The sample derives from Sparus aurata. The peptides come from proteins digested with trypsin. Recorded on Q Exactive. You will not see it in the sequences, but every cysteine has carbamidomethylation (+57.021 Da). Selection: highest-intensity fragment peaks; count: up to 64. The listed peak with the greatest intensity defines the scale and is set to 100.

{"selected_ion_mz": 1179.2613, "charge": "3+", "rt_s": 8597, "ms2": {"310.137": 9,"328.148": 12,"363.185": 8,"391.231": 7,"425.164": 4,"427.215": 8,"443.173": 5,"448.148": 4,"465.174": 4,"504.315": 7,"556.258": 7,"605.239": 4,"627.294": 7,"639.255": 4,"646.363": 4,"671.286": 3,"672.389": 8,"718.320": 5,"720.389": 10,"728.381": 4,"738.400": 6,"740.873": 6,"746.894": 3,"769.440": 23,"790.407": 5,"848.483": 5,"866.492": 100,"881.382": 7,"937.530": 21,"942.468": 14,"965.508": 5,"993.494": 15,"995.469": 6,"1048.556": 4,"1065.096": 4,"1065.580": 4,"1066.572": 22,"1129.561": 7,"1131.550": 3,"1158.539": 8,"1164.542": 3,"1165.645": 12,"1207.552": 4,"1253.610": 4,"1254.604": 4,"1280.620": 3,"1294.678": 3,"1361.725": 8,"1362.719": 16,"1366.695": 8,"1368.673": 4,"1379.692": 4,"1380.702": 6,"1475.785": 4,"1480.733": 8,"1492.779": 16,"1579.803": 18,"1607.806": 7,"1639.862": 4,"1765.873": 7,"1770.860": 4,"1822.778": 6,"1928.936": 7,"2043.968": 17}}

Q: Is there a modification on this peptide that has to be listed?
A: No modification to report.

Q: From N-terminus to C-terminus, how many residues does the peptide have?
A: It has 31 residues.

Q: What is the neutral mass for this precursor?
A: 3534.762 Da, where the mass equals 3 times (m/z − 1.00728).

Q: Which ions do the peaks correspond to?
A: {"y8": 866.49, "y7": 769.44, "y10": 1066.57, "y9": 937.53, "b14": 1579.80, "b17": 2043.97, "y14": 1492.78, "b9": 993.49, "y11": 1165.65, "internal PTE": 328.15, "internal PTE-18": 310.14, "b13": 1480.73, "b12": 1366.70, "internal PTEV": 427.22, "y6": 672.39, "y3": 363.19, "b16": 1928.94, "internal PTEVE": 556.26, "y15": 1607.81, "internal PTEVEA": 627.29, "internal PPPVI": 504.32, "b15": 1765.87, "internal PPPV": 391.23, "b13^2": 740.87, "internal DPTE": 443.17, "y8-18": 848.48, "b14^2": 790.41, "y16": 1770.86, "b11 M+1": 1254.60, "b11": 1253.61, "internal WYD": 465.17, "y10-18": 1048.56, "b7": 728.38, "y14^2": 746.89, "y12": 1294.68}

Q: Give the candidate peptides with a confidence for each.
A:
- ISVDEALQHPYINVWYDPTEVEAPPPVITDK 99%